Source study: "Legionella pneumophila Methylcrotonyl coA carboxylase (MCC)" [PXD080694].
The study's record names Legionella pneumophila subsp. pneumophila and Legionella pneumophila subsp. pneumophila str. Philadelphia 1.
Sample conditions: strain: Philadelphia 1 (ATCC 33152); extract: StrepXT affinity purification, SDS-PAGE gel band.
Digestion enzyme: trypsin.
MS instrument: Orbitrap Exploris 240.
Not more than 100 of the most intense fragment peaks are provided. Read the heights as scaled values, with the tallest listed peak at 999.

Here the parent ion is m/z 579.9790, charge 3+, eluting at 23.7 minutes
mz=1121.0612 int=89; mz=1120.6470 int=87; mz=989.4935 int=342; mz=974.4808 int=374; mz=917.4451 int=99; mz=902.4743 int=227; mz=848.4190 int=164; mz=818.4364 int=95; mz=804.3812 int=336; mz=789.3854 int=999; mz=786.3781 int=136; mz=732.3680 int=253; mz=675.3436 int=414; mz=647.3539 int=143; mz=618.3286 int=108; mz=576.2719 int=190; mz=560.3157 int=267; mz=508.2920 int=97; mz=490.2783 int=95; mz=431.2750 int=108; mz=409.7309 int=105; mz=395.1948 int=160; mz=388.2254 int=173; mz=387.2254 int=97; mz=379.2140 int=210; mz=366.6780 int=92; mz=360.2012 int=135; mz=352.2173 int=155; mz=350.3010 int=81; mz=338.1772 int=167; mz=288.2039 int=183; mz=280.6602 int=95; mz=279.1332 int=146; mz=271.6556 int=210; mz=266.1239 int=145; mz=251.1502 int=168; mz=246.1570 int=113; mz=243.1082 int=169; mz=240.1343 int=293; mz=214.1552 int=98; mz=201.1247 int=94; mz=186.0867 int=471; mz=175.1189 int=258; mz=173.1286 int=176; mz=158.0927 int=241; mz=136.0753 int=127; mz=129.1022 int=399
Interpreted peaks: y1-NH3 at 158.09, internal IS-CO at 173.13, y1 at 175.12, internal IS at 201.12, b2-H2O at 240.13, y2 at 246.16, internal IH at 251.15, internal HQ at 266.12, y4-H2O²⁺ at 271.66, y4²⁺ at 280.66, y5²⁺ at 338.18, y7²⁺ at 395.19, b7-H2O²⁺ at 409.73, y3 at 431.28, b4-H2O at 490.28, b4 at 508.29, y4 at 560.32, b5-H2O at 618.33, y5 at 675.34, y6 at 732.37, y7 at 789.39, b7-H2O at 818.44, y8 at 902.47, y9 at 989.49
Call: EKIHQISLGGDEK(+57.02)AR
Confidence: probable, 90%
Modifications: carbamidomethylation on K13 | Calculated monoisotopic mass: 1736.9169 Da | Error: -1.0 ppm | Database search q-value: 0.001 | Taxon: Legionella pneumophila | Measured neutral mass: 1736.915 Da | Residues the ladder does not order: E1-H4, Q5-I6